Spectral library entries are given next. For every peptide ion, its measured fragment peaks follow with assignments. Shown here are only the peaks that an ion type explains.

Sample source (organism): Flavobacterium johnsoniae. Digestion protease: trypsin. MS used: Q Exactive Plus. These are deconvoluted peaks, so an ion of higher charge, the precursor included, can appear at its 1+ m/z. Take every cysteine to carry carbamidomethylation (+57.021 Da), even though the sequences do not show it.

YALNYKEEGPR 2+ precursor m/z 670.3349
[136.08,24] "Y immonium";
[175.12,8] "y1";
[207.11,20] "a2";
[235.11,41] "b2";
[329.19,11] "y3";
[439.72,5] "y7++";
[458.24,6] "y4";
[587.28,14] "y5";
[715.37,21] "y6";
[878.43,28] "y7";
[975.45,11] "y8-NH3";
[992.48,42] "y8";
[1088.53,5] "y9-NH3";
[1105.56,40] "y9";
[1176.60,20] "y10";
[1339.66,100] "precursor"
Assignment confidence: 99%

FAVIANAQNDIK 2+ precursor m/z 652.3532
[120.08,74] "F immonium";
[129.10,59] "y1-H2O";
[130.09,17] "y1-NH3";
[147.11,42] "y1";
[191.12,27] "a2";
[219.11,92] "b2";
[260.20,8] "y2";
[318.18,50] "b3";
[617.32,8] "y5";
[688.35,14] "y6";
[802.40,43] "y7";
[873.44,100] "y8";
[986.53,40] "y9";
[1085.59,17] "y10"
Assignment confidence: 99%

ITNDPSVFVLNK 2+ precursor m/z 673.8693
[187.14,29] "a2";
[215.14,37] "b2";
[261.16,16] "y2";
[311.17,16] "b3-H2O";
[331.12,17] "int TND";
[374.24,10] "y3";
[444.21,25] "b4";
[452.27,7] "y8++";
[620.38,18] "y5";
[727.35,7] "b7";
[806.49,8] "y7";
[903.53,100] "y8";
[1018.55,8] "y9";
[1132.59,56] "y10";
[1233.64,16] "y11"
Assignment confidence: 99%

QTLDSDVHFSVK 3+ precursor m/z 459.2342
[101.07,19] "a1";
[110.07,52] "H immonium";
[120.08,26] "F immonium";
[129.10,80] "y1-H2O";
[130.09,55] "y1-NH3";
[147.11,73] "y1";
[175.07,8] "int DS-CO";
[187.14,23] "int TL-CO";
[201.12,13] "int LD-CO";
[203.07,12] "int DS";
[212.10,16] "b2-H2O";
[213.09,11] "b2-NH3";
[215.14,8] "int TL";
[229.12,15] "int LD";
[237.13,10] "int VH";
[246.18,11] "y2";
[300.08,8] "int DSD-H2O";
[318.09,12] "int DSD";
[333.21,12] "y3";
[416.22,10] "y7++";
[439.70,22] "b8-H2O++";
[440.21,18] "b4-H2O";
[480.28,46] "y4";
[573.79,10] "y10++";
[617.34,100] "y5";
[642.27,51] "b6-H2O";
[716.41,78] "y6";
[741.34,22] "b7-H2O";
[918.46,9] "y8";
[1015.48,27] "y9-H2O";
[1033.49,85] "y9";
[1112.50,18] "b10-H2O"
Assignment confidence: 99%

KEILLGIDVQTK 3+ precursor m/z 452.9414
[101.07,6] "Q immonium";
[101.11,2] "a1";
[129.10,29] "y1-H2O";
[130.09,13] "y1-NH3";
[143.12,31] "int LG-CO";
[147.11,21] "y1";
[171.11,7] "int LG";
[187.11,9] "int DV-CO";
[199.18,5] "int IL-CO";
[215.10,3] "int DV";
[227.18,4] "int IL";
[230.15,4] "a2";
[234.15,3] "b4-NH3++";
[240.13,5] "b2-H2O";
[248.16,15] "y2";
[258.14,8] "b2";
[286.14,6] "int GID";
[343.16,5] "int DVQ";
[358.21,8] "y3-H2O";
[359.19,11] "y3-NH3";
[371.23,13] "b3";
[376.22,16] "y3";
[397.28,3] "int ILLG";
[428.25,7] "y8-H2O++";
[444.21,4] "int DVQT";
[456.32,3] "a4";
[475.29,22] "y4";
[484.31,59] "b4";
[541.33,10] "y10-H2O++";
[572.30,4] "y5-H2O";
[573.29,4] "y5-NH3";
[590.31,100] "y5";
[597.40,5] "b5";
[626.42,5] "a6";
[654.42,43] "b6";
[703.40,7] "y6";
[760.42,41] "y7";
[767.50,2] "b7"
Assignment confidence: 99%